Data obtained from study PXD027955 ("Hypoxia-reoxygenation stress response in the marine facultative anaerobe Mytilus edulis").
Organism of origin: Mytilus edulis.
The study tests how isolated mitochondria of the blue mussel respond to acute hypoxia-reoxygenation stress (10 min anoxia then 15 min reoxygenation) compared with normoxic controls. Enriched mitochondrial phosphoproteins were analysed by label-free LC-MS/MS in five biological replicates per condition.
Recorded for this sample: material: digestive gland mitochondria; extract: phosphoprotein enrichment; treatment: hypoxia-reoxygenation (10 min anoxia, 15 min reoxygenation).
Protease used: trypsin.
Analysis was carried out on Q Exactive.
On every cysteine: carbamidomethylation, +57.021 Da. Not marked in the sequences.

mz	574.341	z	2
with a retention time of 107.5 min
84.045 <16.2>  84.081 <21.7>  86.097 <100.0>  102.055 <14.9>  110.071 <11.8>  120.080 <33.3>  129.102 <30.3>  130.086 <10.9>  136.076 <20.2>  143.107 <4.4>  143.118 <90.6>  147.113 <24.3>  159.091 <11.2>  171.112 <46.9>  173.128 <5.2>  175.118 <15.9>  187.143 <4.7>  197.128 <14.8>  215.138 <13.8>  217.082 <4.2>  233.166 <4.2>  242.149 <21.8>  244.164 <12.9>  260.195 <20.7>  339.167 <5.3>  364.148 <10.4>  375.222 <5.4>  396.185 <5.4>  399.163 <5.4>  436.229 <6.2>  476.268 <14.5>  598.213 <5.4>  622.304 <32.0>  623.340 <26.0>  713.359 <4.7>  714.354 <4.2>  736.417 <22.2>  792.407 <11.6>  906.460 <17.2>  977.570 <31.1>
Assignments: 147.113 y1+ | 260.195 y2+ | 375.222 y3+ | 476.268 y4+ | 623.340 y5+ | 736.417 y6+ | 977.570 y9+ | 171.112 b2+ | 242.149 b3+ | 129.102 y1-H2O+ | 130.086 y1-NH3+ | 143.118 a2+ | 217.082 int. TD | 364.148 int. FTD | 84.081 immonium K-NH3 | 86.097 immonium L/I | 120.080 immonium F
Peptide matches:
* AVAGLLFTDLK, probability 99%
PTMs: none; Chemical formula: C54H90N12O15; Monoisotopic mass: 1146.6649 Da; Share of listed intensity explained: 68%; Bonds covered: 8 of 10; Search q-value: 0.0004; Residues the ladder does not order: A1-V2, G4-L5